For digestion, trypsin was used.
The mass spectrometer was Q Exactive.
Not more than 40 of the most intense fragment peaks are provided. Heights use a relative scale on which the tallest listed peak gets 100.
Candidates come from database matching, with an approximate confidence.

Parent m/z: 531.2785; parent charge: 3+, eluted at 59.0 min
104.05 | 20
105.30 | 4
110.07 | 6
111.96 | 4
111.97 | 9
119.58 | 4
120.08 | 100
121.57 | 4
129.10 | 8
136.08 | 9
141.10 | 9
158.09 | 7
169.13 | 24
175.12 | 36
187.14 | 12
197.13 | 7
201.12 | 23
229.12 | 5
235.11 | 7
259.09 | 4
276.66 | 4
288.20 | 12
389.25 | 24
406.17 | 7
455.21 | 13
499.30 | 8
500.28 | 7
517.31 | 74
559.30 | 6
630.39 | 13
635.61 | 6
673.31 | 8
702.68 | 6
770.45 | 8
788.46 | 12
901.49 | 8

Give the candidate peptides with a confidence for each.
APVEEFMGTIQTLR (prob. 99%)

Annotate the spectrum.
175.12 (y1+) | 288.20 (y2+) | 389.25 (y3+) | 517.31 (y4+) | 630.39 (y5+) | 788.46 (y7+) | 158.09 (y1-NH3+) | 499.30 (y4-H2O+) | 500.28 (y4-NH3+) | 770.45 (y7-H2O+) | 901.49 (y8-H2O+) | 141.10 (a2+) | 169.13 (internal PV-CO) | 197.13 (internal PV) | 201.12 (internal VE-CO) | 229.12 (internal VE) | 259.09 (internal EE) | 455.21 (internal PVEE) | 104.05 (imm. M) | 120.08 (imm. F)

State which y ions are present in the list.
y1, y2, y3, y4, y5 and y7.

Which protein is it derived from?
Methyl-accepting chemotaxis protein (TPE_1979, S6A117, Treponema pedis), residues 274 to 287 (shared; other genes: 1).

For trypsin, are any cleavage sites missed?
No missed cleavages.

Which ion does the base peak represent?
The signal at m/z 120.08 is annotated imm. F: the immonium ion of phenylalanine.